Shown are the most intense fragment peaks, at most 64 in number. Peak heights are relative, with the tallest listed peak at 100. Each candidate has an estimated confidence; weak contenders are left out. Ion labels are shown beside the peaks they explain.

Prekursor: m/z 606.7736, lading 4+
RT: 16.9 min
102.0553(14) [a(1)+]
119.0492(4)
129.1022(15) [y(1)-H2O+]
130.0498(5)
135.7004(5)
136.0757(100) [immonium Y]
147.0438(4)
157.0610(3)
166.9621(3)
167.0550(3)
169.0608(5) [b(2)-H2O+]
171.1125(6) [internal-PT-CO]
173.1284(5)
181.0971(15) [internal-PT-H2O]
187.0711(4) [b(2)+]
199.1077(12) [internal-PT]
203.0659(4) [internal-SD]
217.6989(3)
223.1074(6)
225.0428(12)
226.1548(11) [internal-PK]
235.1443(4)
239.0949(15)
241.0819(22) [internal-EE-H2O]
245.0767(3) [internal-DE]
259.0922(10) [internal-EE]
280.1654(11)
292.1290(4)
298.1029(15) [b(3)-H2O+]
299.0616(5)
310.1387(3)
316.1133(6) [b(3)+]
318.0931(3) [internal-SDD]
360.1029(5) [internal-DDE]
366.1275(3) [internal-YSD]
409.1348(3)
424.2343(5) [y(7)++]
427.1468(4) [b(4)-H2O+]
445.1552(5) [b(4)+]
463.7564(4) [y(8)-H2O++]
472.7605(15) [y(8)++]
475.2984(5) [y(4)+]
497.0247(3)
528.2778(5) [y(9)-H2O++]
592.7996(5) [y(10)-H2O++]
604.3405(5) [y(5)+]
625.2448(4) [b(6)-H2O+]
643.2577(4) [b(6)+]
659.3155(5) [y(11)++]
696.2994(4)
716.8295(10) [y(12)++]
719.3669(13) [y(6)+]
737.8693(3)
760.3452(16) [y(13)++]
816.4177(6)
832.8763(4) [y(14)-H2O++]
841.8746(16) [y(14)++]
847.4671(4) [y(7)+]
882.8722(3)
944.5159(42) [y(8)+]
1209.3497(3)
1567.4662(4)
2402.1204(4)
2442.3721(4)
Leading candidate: EGEEPTVYSDDEEPKDETARK (confidence 99%)
Calculated monoisotopic mass: 2423.0612 Da; Mass error: +1.7 ppm; Matched intensity: 76%; Backbone bonds with an ion: 13 of 20; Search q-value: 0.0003; Protein: Membrane-associated progesterone receptor component 1 (Pgrmc1, O55022); Protein's organism: Mus musculus; Precursor neutral mass: 2423.065 Da; Order not shown by the fragments: E1-G2, P5-T6, D11-E13, T18-K21

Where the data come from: The sample was sourced from Mus musculus. Sample conditions: fraction: SAX fraction pH 3. Protease: trypsin. For these spectra the fragmentation method was HCD.